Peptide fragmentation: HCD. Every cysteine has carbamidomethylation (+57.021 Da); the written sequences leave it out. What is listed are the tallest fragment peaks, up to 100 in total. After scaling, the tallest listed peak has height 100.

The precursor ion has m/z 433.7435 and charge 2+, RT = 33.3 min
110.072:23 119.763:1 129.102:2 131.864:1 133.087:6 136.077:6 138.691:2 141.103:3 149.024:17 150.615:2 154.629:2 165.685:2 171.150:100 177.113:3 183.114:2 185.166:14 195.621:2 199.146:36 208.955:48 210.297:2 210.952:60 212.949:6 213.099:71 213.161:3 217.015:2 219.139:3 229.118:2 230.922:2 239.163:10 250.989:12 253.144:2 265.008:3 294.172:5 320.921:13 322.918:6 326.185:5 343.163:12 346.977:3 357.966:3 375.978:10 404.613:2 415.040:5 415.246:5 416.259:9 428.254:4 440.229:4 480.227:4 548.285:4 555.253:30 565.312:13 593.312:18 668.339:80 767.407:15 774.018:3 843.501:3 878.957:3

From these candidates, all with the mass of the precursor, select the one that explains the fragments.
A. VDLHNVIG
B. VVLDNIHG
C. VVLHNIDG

Choice B (VVLDNIHG).

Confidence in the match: 99%
Fragment ions: immonium H (110.07) | a2 (171.15) | int(VL-CO) (185.17) | b2 (199.15) | y2 (213.10) | int(VL) (213.16) | int(LD) (229.12) | y3 (326.19) | int(LDN) (343.16) | y4 (440.23) | int(DNIH) (480.23) | y5 (555.25) | y6 (668.34) | y7 (767.41)